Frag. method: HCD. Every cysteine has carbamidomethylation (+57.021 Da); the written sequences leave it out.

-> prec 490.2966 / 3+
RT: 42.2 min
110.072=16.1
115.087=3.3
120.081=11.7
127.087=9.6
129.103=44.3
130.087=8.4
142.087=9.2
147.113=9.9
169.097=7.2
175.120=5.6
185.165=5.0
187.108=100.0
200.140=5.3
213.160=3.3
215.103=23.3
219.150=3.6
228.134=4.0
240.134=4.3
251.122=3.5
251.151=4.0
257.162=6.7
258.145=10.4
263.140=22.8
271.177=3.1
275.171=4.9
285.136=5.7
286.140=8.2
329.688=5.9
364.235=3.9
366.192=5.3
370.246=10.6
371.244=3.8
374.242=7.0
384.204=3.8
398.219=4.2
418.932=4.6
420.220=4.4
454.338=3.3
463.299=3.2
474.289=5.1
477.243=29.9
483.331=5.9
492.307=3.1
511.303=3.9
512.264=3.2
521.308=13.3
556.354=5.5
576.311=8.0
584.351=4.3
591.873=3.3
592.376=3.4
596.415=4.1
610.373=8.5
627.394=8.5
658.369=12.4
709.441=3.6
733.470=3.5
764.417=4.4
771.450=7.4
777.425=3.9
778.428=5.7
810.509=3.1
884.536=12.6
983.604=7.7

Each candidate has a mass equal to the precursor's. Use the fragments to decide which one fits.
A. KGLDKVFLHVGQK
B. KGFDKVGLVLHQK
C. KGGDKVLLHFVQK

It is C, KGGDKVLLHFVQK. How many b and y ions match? 2 for A, 3 for B and 11 for C.

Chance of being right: 90%
Assignments:
110.072: imm. H
120.081: imm. F
129.103: y1-H2O
130.087: y1-NH3
147.113: y1
169.097: b2-NH3
257.162: y2-H2O
258.145: y2-NH3
275.171: y2
329.688: y5++
364.235: internal LLH
374.242: y3
384.204: internal HFV
398.219: internal LHF
454.338: internal KVLL
492.307: y8++
511.303: internal LLHF
512.264: internal HFVQ
521.308: y4
556.354: y9++
658.369: y5
771.450: y6
884.536: y7
983.604: y8